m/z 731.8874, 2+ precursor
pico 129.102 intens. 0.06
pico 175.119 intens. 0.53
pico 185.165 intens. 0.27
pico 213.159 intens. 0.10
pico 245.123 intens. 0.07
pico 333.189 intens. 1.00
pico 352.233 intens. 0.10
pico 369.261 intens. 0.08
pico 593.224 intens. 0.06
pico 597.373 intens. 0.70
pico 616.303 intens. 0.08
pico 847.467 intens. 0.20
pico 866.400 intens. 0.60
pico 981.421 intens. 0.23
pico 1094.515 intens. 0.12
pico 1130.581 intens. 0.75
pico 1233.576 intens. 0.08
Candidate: LVRLDYSPADASR (confidence 99%)
Formula: C63H103N19O21
Theoretical neutral mass: 1461.7576 Da
Error: +1.8 ppm
Intensity explained: 97%
Precursor neutral mass: 1461.760 Da
Order taken from the database: L1-V2, Y6-S7, P8-D10, A11-S12
Ions assigned: 175.119: y1; 185.165: a2; 213.159: b2; 245.123: y2-NH3; 333.189: y3; 352.233: b3-NH3; 369.261: b3; 597.373: b5; 616.303: y6; 847.467: b7; 866.400: y8; 981.421: y9; 1094.515: y10; 1130.581: b10; 1233.576: y11-NH3

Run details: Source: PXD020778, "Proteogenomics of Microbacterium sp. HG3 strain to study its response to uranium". The biological source of the sample is Microbacterium sp. Sample details: strain: HG3. The protein sample was treated with trypsin for digestion. Which instrument? Q Exactive HF.